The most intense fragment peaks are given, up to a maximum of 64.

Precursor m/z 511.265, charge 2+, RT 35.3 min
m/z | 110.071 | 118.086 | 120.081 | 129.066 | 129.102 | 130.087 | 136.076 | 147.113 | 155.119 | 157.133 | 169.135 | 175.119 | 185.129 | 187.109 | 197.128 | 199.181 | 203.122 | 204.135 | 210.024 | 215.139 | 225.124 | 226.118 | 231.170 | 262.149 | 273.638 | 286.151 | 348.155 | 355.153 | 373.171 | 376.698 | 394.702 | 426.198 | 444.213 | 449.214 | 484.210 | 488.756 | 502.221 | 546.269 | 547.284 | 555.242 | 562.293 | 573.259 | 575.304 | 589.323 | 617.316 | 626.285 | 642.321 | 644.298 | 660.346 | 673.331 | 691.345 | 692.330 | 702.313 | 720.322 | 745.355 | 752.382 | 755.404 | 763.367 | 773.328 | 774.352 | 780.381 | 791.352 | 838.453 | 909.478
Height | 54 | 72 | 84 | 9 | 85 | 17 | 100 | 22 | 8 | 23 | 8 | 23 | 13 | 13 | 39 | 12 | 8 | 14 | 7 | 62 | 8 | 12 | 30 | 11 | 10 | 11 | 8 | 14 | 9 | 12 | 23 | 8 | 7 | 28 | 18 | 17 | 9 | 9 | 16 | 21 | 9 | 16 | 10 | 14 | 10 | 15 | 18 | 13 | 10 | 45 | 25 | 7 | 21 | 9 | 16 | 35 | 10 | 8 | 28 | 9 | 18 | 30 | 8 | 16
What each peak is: 118.086 y1, 120.081 imm F, 231.170 y2, 348.155 int EAF, 373.171 b3, 444.213 b8-NH3++, 484.210 b4-H2O, 502.221 b4, 555.242 b5-H2O, 573.259 b5, 692.330 a6, 702.313 b6-H2O, 720.322 b6, 763.367 a7, 791.352 b7
Proposed sequence: EDKEAFAIV - 99%
Formula: C46H72N10O16 | Theoretical neutral mass: 1020.5128 Da | Bonds covered: 6 of 8 | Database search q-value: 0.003 | Measured neutral mass: 1020.515 Da | Peptide ends: one end was not made by the enzyme

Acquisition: In terms of species, the sample is from Homo sapiens. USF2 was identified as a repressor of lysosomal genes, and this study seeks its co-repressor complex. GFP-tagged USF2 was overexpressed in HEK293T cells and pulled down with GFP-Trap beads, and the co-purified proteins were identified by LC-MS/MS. Sample conditions: strain: HEK293T; material: cells; genotype: overexpression of GFP-USF2; treatment: GFP-Trap pull-down (bait GFP-USF2); extract: GFP-Trap eluate. Digestion protease: trypsin. Recorded with HCD fragmentation (instrument: Orbitrap Exploris 240).